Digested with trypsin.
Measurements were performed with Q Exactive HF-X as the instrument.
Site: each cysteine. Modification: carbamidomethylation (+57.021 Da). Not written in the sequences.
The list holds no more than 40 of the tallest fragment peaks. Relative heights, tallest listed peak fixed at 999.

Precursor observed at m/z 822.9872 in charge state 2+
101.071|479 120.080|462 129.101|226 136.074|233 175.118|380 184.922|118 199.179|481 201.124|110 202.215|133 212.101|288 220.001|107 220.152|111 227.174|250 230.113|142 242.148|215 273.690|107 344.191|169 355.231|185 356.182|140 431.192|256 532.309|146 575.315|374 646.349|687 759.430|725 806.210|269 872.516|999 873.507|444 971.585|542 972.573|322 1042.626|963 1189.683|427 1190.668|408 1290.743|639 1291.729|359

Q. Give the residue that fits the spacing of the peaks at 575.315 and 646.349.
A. Between the peaks lies a gap of 71.034, matching alanine (A), for which the residue mass is 71.037.

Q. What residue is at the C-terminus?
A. R, that is, arginine.

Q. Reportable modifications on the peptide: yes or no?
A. Nope.

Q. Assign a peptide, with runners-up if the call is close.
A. LLQTFAVLIASALER
How sure: firm

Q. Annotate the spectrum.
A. {"y1": 175.118, "y5": 575.315, "y6": 646.349, "y7": 759.430, "y8": 872.516, "y9": 971.585, "y10": 1042.626, "y11": 1189.683, "y12": 1290.743, "b2": 227.174, "b3": 355.231, "a2": 199.179, "int QT-H2O": 212.101, "int QT": 230.113, "int LQ": 242.148, "immonium Q": 101.071, "immonium F": 120.080}

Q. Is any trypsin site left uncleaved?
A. Missed sites: 0.